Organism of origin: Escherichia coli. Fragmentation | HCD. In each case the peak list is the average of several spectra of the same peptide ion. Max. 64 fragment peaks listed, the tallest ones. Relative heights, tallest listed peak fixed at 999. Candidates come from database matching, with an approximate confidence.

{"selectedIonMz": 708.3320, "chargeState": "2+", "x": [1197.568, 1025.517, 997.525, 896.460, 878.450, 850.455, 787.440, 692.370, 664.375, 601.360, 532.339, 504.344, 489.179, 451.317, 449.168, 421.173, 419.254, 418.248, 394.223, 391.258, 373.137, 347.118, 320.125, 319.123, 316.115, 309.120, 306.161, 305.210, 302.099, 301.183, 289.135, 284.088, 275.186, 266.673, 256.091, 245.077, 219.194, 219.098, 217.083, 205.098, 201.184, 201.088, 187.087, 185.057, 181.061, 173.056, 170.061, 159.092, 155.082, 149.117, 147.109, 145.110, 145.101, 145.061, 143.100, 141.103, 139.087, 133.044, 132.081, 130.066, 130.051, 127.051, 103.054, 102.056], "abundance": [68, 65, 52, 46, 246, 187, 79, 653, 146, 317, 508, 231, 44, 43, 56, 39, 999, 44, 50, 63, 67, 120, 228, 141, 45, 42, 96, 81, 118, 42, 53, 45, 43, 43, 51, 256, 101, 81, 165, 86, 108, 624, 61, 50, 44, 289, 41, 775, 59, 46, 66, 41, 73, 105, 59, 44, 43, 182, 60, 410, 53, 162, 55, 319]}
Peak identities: 219.098 -> y2 +EA | 419.254 -> b1 +(+304.21)-N | 532.339 -> b2 +I | 692.370 -> b3 +C(+57.02) | 878.450 -> b4 +W | 1025.517 -> b5 +F | 1197.568 -> b7 +GD | 201.088 -> y2-H2O | 316.115 -> y3-H2O | 373.137 -> y4-H2O | 391.258 -> a1 | 504.344 -> a2 | 664.375 -> a3 | 850.455 -> a4 | 997.525 -> a5 | 145.061 -> int(GD-CO) | 173.056 -> int(GD) | 205.098 -> int(FG) | 217.083 -> int(DE-CO) | 245.077 -> int(DE) | 284.088 -> int(GDE-H2O) | 302.099 -> int(GDE) | 319.123 -> int(C(+57.02)W-CO) | 320.125 -> int(FGD) | 347.118 -> int(C(+57.02)W) | 449.168 -> int(FGDE) | 102.056 -> Imm-E | 133.044 -> Imm-C(cam) | 159.092 -> Imm-W | 305.210 -> intact tag
Possible peptides:
- (+304.21)-NIC(+57.02)WFGDEA	99%
PTMs: an iTRAQ 8-plex tag on the N-terminus and carbamidomethylation on C3; Formula: C56[13C]7H90N15[15N]O19S; Calculated mass: 1414.6494 Da; Share of listed intensity explained: 73%; Backbone bonds with an ion: 6 of 8